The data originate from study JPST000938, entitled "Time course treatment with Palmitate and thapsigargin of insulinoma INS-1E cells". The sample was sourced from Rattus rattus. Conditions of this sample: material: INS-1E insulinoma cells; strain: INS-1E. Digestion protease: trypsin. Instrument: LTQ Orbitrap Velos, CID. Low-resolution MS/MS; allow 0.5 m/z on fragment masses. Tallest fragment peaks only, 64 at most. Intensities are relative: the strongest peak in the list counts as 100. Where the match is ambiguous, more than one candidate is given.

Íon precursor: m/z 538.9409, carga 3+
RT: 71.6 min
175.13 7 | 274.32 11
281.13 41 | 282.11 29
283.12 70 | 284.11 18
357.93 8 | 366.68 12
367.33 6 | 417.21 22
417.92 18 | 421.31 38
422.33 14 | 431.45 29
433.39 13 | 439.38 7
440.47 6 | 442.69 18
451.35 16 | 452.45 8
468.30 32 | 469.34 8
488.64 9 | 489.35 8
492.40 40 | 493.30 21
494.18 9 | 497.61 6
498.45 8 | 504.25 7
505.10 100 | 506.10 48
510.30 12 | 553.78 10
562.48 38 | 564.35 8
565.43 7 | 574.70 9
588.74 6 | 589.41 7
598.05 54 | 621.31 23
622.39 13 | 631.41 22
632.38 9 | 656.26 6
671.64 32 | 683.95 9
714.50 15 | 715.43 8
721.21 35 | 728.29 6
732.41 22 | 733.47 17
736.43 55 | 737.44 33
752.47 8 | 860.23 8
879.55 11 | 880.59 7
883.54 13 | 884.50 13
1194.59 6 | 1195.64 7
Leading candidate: [+304.2054]-YYTFDEAFVR - confident
Molecular formula: C70[13C]7H107N16[15N]O21; Monoisotopic mass: 1613.8033 Da; Precursor error: -1.5 ppm; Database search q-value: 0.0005; From protein: Fibroblast growth factor (Acidic) intracellular binding protein, isoform CRA_d (Fibp, A6HZ60); Protein positions: 96-105
Annotation:
175.13 7 "y1" | 274.32 11 "y2"
281.13 41 "n/a" | 282.11 29 "n/a"
283.12 70 "n/a" | 284.11 18 "n/a"
357.93 8 "n/a" | 366.68 12 "n/a"
367.33 6 "n/a" | 417.21 22 "n/a"
417.92 18 "n/a" | 421.31 38 "y3"
422.33 14 "y3 iso1" | 431.45 29 "n/a"
433.39 13 "y7-H2O^2" | 439.38 7 "n/a"
440.47 6 "n/a" | 442.69 18 "y7^2"
451.35 16 "n/a" | 452.45 8 "n/a"
468.30 32 "b1" | 469.34 8 "b1 iso1"
488.64 9 "n/a" | 489.35 8 "n/a"
492.40 40 "y4" | 493.30 21 "n/a"
494.18 9 "n/a" | 497.61 6 "n/a"
498.45 8 "n/a" | 504.25 7 "n/a"
505.10 100 "n/a" | 506.10 48 "n/a"
510.30 12 "n/a" | 553.78 10 "n/a"
562.48 38 "b6^2" | 564.35 8 "n/a"
565.43 7 "n/a" | 574.70 9 "y9^2"
588.74 6 "b7-H2O^2" | 589.41 7 "n/a"
598.05 54 "b7^2" | 621.31 23 "y5"
622.39 13 "n/a" | 631.41 22 "b2"
632.38 9 "b2 iso1" | 656.26 6 "n/a"
671.64 32 "b8^2" | 683.95 9 "n/a"
714.50 15 "b3-H2O" | 715.43 8 "b3-H2O iso1"
721.21 35 "b9^2" | 728.29 6 "n/a"
732.41 22 "b3" | 733.47 17 "n/a"
736.43 55 "y6" | 737.44 33 "y6 iso1"
752.47 8 "n/a" | 860.23 8 "n/a"
879.55 11 "b4" | 880.59 7 "b4 iso1"
883.54 13 "y7" | 884.50 13 "n/a"
1194.59 6 "b7" | 1195.64 7 "n/a"